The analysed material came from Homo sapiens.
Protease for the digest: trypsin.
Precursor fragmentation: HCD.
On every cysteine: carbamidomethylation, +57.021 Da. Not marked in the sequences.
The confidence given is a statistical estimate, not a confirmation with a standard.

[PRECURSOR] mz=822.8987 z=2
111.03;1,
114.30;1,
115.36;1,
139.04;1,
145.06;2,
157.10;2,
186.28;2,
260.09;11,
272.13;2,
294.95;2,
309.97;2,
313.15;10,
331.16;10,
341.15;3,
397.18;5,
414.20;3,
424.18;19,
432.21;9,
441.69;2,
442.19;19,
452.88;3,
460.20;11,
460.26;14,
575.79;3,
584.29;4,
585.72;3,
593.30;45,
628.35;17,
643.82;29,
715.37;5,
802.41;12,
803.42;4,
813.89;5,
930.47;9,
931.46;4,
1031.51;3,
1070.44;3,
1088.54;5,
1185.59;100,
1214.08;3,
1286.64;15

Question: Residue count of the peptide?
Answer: It contains 17 residues.

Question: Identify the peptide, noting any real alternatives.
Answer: SN[+0.9840]GVTPGTQSSPAPSTR
Confidence: almost certain, 99%
Not ruled out: none close

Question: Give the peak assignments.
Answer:
157.10 internal-GV
260.09 b(3)
272.13 internal-N[+0.9840]GV
341.15 b(4)-H2O
432.21 a(5)
442.19 b(5)-H2O
460.20 b(5)
460.26 y(4)
584.29 y(12)-H2O^2
593.30 y(12)^2
628.35 y(6)
643.82 y(13)^2
715.37 y(7)
802.41 y(8)
813.89 precursor-H2O^2
930.47 y(9)
1031.51 y(10)
1088.54 y(11)
1185.59 y(12)
1286.64 y(13)